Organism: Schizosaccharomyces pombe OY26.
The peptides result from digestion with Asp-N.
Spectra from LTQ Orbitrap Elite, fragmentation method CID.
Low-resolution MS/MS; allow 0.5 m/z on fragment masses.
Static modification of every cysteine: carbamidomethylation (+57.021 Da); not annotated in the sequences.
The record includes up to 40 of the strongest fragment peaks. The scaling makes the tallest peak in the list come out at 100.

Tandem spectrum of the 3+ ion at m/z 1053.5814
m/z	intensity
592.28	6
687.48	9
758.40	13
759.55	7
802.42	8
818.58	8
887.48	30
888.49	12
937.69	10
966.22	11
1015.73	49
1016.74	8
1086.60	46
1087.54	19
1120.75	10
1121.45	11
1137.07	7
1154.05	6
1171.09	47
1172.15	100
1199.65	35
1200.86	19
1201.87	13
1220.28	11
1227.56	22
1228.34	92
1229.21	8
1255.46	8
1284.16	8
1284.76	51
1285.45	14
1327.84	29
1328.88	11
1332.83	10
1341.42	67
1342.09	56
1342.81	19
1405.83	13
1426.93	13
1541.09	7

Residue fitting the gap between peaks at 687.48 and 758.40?
The match is alanine (A): gap 70.92, residue mass 71.04.

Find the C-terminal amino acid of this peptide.
R, arginine.

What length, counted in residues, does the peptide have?
Residues: 28.

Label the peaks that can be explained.
m/z 592.28: b5
m/z 687.48: y6
m/z 758.40: y7
m/z 759.55: y7 iso1
m/z 887.48: y8
m/z 888.49: y8 iso1
m/z 966.22: y26³⁺
m/z 1015.73: y9 or y27³⁺
m/z 1086.60: y10
m/z 1087.54: y10 iso1
m/z 1120.75: y20²⁺
m/z 1137.07: b20²⁺
m/z 1171.09: y21²⁺
m/z 1199.65: y11
m/z 1227.56: y22²⁺ or b22-H2O²⁺
m/z 1284.16: y23²⁺
m/z 1327.84: y12
m/z 1328.88: y12 iso1
m/z 1341.42: y24²⁺
m/z 1426.93: y13

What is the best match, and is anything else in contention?
DFSKNLITEETVELLVKLAKEANVEGLR
Certainty: 99%

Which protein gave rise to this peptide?
Glucose-6-phosphate isomerase (pgi1, P78917), residues 59 to 86.

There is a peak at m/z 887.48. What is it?
Assignment for m/z 887.48: y8, i.e. the last 8 residues (EANVEGLR), charge 1+.

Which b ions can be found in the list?
b5 and b20.

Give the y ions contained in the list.
y6, y7, y8, y10, y11, y12, y13, y20, y21, y23, y24 and y26.